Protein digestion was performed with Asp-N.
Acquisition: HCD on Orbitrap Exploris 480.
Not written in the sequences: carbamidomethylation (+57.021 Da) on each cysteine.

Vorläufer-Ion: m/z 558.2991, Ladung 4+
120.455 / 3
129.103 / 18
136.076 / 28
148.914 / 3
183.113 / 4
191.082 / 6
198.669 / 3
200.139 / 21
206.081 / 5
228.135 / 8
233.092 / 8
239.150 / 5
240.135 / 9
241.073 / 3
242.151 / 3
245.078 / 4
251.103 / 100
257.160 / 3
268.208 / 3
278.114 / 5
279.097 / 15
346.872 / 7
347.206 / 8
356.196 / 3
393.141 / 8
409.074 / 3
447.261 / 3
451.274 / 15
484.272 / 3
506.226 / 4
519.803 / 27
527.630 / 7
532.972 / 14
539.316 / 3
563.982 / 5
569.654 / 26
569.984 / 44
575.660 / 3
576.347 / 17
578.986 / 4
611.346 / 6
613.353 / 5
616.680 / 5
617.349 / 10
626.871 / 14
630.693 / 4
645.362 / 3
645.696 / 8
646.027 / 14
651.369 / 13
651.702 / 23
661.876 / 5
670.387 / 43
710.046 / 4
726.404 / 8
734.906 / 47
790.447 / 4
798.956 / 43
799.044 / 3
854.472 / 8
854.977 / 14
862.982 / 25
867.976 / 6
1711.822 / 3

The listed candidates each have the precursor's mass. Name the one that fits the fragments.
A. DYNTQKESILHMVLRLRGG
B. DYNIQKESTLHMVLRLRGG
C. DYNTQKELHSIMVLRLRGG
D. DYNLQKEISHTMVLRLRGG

Answer: B, DYNIQKESTLHMVLRLRGG. Compare the matched b and y ions: 8 for A, 17 for B, 5 for C and 13 for D.

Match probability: 0.99
Matched peaks: imm Y 136.08, int NI-CO 200.14, int NI 228.14, int IQ 242.15, a(2) 251.10, int QK 257.16, int YN 278.11, b(2) 279.10, y(9)+++ 346.87, y(9)+++ 13C 347.21, int NIQ 356.20, b(3) 393.14, y(12)+++ 447.26, y(8)++ 451.27, b(4) 506.23, y(9)++ 519.80, y(14)+++ 532.97, y(15)+++ 575.66, y(10)++ 576.35, y(16)+++ 613.35, y(11)++ 626.87, y(17)+++ 651.37, y(17)+++ 13C 651.70, y(12)-NH3++ 661.88, y(12)++ 670.39, y(13)++ 734.91, y(14)-NH3++ 790.45, y(14)++ 798.96, y(15)-NH3++ 854.47, y(15)-NH3++ 13C 854.98, y(15)++ 862.98